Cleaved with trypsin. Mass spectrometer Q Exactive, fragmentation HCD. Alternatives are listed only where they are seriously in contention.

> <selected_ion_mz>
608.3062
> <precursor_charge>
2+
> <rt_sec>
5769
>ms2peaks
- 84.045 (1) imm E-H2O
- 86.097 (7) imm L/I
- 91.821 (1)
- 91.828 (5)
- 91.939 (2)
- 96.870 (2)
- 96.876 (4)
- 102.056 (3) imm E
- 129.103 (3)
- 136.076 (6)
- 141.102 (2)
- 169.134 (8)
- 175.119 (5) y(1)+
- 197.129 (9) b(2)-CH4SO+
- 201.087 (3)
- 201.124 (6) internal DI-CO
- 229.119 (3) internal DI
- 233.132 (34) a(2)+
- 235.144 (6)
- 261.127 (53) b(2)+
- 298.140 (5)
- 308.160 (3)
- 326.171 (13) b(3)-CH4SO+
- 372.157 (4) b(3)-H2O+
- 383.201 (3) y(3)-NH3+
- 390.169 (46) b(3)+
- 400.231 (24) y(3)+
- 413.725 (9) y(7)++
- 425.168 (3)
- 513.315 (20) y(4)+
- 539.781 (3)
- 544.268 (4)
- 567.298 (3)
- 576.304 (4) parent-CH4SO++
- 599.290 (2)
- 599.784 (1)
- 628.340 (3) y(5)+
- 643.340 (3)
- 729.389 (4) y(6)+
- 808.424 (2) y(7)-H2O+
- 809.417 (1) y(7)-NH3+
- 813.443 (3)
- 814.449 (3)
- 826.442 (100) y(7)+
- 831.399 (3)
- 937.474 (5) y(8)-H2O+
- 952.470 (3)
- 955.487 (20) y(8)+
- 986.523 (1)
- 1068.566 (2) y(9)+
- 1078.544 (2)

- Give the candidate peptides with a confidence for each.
  M[+15.9949]LEPTDIPQR
Certainty: confident

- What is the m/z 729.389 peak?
  Ion: y(6)+. m/z: 729.389. Corresponds to the last 6 residues (TDIPQR), charge 1+.

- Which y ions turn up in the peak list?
  y1, y3, y4, y5, y6, y7, y8 and y9.